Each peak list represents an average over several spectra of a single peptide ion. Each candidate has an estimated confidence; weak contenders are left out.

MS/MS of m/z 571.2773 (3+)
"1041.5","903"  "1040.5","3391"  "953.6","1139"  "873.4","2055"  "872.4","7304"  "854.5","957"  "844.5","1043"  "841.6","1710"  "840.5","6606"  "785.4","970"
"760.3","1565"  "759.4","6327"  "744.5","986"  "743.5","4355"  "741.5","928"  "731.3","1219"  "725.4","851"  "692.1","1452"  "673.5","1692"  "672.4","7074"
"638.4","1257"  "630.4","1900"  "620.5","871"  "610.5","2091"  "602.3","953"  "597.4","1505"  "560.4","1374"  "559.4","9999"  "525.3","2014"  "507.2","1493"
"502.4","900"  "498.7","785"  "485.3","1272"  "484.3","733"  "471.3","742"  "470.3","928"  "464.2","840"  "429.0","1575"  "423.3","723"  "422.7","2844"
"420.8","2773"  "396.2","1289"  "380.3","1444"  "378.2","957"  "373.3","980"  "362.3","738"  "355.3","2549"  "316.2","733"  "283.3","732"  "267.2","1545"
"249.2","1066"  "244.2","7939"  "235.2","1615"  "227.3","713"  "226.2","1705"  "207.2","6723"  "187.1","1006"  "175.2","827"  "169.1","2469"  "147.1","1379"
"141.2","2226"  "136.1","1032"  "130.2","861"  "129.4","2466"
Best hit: SFEEHELPALGEEPK
ID confidence: 99%
Modified residues: none | Matched intensity: 69% | Backbone bonds with an ion: 12 of 14
Annotated peaks: 147.1 (y_1) | 207.2 (a_2) | 235.2 (b_2) | 244.2 (y_2) | 355.3 (y_3-H2O) | 373.3 (y_3) | 380.3 (b_6++) | 420.8 (y_8++) | 484.3 (y_4-H2O) | 485.3 (b_8++ or y_4-NH3) | 502.4 (y_4) | 559.4 (y_5) | 560.4 (y_5 13C) | 610.5 (y_11++) | 630.4 (b_5) | 672.4 (y_6) | 673.5 (y_6 13C) | 731.3 (a_6) | 741.5 (b_6-H2O) | 743.5 (y_7) | 744.5 (y_7 13C) | 759.4 (b_6) | 760.3 (b_6 13C) | 840.5 (y_8) | 841.6 (y_8 13C) | 854.5 (b_7-H2O) | 872.4 (b_7) | 873.4 (b_7 13C) | 953.6 (y_9) | 1040.5 (b_9) | 1041.5 (b_9 13C)

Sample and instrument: The sample was sourced from Zea mays. Method used for fragmentation: HCD. Expect fragment mass errors of up to 0.5 m/z.